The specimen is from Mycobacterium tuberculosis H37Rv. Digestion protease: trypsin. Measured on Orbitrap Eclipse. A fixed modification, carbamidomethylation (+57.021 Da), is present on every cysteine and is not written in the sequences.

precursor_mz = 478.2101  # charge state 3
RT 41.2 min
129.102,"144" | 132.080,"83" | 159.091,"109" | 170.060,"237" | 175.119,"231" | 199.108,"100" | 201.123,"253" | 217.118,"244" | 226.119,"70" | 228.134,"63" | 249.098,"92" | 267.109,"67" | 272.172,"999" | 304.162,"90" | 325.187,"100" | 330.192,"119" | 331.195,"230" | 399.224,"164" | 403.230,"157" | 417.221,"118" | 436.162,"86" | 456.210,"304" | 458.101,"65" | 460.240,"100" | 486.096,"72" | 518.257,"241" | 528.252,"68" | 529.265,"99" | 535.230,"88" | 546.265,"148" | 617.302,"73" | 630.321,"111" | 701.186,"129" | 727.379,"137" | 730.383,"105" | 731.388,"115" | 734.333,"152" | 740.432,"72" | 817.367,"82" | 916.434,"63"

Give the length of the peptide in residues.
Its length is 11 residues.

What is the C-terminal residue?
R, that is, arginine.

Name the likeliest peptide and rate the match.
WEHVM(+15.99)SEDVER - very strong

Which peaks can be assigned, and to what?
175.119 is y1+ | 304.162 is y2+ | 403.230 is y3+ | 518.257 is y4+ | 734.333 is y6+ | 817.367 is y7-CH4SO+ | 916.434 is y8-CH4SO+ | 159.091 is immonium W

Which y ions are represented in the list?
y1, y2, y3, y4 and y6.